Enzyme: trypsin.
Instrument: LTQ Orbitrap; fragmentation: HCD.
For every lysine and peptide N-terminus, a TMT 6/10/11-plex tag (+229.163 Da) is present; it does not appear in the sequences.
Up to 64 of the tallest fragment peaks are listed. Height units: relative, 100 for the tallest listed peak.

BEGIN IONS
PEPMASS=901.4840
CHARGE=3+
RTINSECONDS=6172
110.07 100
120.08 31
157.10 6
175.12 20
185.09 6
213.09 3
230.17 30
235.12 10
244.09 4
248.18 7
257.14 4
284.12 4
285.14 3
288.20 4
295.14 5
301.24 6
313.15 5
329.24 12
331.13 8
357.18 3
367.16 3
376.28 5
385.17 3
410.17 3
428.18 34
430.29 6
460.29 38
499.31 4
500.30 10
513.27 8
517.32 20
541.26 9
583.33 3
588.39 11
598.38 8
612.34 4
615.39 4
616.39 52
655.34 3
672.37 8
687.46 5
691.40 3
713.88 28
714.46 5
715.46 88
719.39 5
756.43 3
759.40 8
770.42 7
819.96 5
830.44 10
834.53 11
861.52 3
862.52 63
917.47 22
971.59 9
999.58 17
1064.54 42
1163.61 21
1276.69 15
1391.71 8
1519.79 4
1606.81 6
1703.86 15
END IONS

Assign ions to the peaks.
175.12 [y1], 288.20 [y2], 460.29 [y4], 672.37 [y6], 759.40 [y7], 830.44 [y8], 917.47 [y9], 1064.54 [y10], 1163.61 [y11], 1276.69 [y12], 1391.71 [y13], 1519.79 [y14], 1606.81 [y15], 1703.86 [y16], 329.24 [b1], 430.29 [b2], 517.32 [b3], 616.39 [b4], 715.46 [b5], 862.52 [b6], 999.58 [b7], 500.30 [b7++], 713.88 [b11++], 770.42 [b12++], 819.96 [b13++], 655.34 [y6-NH3], 499.31 [b3-H2O], 598.38 [b4-H2O], 583.33 [b9-H2O++], 301.24 [a1], 588.39 [a4], 687.46 [a5], 834.53 [a6], 971.59 [a7], 157.10 [internal PS-CO], 185.09 [internal PS], 213.09 [internal PD], 235.12 [internal HP], 244.09 [internal QD], 257.14 [internal FH-CO], 284.12 [internal PDA], 285.14 [internal FH], 295.14 [internal PSQ-H2O], 313.15 [internal PSQ], 331.13 [internal SQD], 357.18 [internal QDL], 385.17 [internal PDAT], 428.18 [internal PSQD], 541.26 [internal PSQDL], 110.07 [imm(H)], 120.08 [imm(F)], 230.17 [intact tag]

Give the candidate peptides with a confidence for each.
- VTSVVFHPSQDLVFSASPDATIR | 0.99